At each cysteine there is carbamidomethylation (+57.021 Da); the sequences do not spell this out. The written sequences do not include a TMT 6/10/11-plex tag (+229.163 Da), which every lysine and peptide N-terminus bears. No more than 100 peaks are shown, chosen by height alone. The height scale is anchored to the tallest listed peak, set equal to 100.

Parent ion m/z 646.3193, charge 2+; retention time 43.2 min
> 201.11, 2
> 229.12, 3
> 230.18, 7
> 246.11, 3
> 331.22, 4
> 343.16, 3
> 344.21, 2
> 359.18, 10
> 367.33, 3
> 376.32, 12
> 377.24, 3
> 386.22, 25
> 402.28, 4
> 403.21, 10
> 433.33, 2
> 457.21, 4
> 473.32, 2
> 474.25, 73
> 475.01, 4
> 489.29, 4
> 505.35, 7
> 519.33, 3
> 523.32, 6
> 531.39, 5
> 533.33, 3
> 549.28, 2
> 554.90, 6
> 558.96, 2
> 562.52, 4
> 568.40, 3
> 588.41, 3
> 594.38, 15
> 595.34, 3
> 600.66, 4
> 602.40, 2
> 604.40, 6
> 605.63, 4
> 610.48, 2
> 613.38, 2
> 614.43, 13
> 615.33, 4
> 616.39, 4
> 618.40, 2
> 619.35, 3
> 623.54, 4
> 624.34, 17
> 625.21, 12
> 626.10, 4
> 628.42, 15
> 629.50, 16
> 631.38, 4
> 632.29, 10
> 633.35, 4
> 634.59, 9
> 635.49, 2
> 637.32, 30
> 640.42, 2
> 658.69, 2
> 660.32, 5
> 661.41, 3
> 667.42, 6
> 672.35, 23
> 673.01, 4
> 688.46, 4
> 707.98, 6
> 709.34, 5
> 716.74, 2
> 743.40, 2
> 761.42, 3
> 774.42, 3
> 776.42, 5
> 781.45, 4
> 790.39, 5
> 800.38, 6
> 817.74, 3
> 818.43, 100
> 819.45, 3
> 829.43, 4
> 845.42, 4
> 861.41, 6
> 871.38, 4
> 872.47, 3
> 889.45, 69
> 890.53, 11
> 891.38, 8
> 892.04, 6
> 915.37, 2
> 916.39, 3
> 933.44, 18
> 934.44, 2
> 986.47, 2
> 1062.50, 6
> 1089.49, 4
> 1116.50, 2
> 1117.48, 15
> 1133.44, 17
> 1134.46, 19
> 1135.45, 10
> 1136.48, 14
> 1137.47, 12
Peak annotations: 403.21 y3+ +PMR, 660.32 y5+ +WA, 761.42 y6+ +T, 818.43 y7+ +G, 933.44 y8+ +D, 359.18 b1+ +E, 531.39 b3+ +DG, 632.29 b4+ +T, 889.45 b6+ +WA, 986.47 b7+ +P, 1117.48 b8+ +M, 386.22 y3-NH3+, 743.40 y6-H2O+, 915.37 y8-H2O+, 916.39 y8-NH3+, 871.38 b6-H2O+, 331.22 a1+, 474.25 y4+ or b2+, 637.32 prec-H2O++, 633.35 b4+ 13C, 661.41 y5+ 13C, 819.45 y7+ 13C, 890.53 b6+ 13C, 934.44 y8+ 13C
Best hit: EDGTWAPMR
Probability: 99%
Modified residues: only the fixed ones
Molecular formula: C53[13C]4H87N14[15N]O17S
Monoisotopic mass: 1290.6230 Da
Mass error: +0.8 ppm
Share of listed intensity explained: 48%
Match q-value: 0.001
Organism: Homo sapiens
Order not shown by the fragments: W5-A6

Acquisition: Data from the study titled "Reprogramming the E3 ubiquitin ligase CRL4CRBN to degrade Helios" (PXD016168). Organism: Homo sapiens. Recorded for this sample: run type: fraction series; strain: Jurkat; material: cells; health: T-cell acute lymphoblastic leukemia cell line; time: 4 hours; tmt channels: vehicle (DMSO) x3, ALV1 1 µM, ALV2 1 µM; fraction: 1. Digest: trypsin. Tandem mass spectra were obtained on Orbitrap Fusion Lumos by means of CID fragmentation. Fragments were measured at unit resolution, so match them within 0.5 m/z.